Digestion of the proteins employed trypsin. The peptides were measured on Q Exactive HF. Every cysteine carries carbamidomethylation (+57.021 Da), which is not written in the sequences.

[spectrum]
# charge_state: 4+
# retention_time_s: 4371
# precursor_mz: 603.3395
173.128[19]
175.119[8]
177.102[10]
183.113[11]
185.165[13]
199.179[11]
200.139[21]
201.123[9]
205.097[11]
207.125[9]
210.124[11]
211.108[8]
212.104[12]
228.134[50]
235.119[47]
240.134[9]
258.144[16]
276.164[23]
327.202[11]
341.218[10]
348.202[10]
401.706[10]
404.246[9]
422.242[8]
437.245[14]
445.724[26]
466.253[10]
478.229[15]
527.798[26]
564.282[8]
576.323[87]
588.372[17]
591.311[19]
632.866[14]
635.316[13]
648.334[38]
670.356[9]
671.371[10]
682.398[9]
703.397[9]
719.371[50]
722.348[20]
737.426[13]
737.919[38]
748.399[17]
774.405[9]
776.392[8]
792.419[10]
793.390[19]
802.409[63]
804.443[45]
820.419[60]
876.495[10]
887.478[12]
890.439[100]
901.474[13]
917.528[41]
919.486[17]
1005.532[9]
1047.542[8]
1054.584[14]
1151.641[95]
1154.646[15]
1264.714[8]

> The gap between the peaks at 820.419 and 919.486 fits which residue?
The residue matching the gap of 99.067 is valine (V), residue mass 99.068.

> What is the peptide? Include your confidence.
1. KGEYLGATVQVIPHITDALKEK (99%)

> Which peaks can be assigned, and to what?
173.128	int(TV-CO)
183.113	int(TV-H2O)
200.139	int(VQ-CO)
201.123	int(TV)
207.125	int(PH-CO)
228.134	int(VQ)
235.119	int(PH)
258.144	y2-H2O
327.202	int(VQV)
341.218	int(QVI)
348.202	int(IPH)
401.706	b8-H2O 2+
404.246	y3
422.242	y11 3+
478.229	b4
527.798	y9 2+
576.323	y10 2+
588.372	y5
591.311	b5
632.866	y11 2+
648.334	b6
682.398	y12 2+
703.397	y6
719.371	b7
737.426	y13-H2O 2+
737.919	y13-NH3 2+
792.419	a8
802.409	b8-H2O
804.443	y7
820.419	b8
901.474	b9-H2O
917.528	y8
919.486	b9
1047.542	b10
1054.584	y9
1151.641	y10
1264.714	y11
Probable co-eluting peptide: GFIPASMIDTR/2 at m/z 604.31, with y1 175.119, b2 205.097, y2 276.164, y5 635.316, y6 722.348, y7 793.390, y8 890.439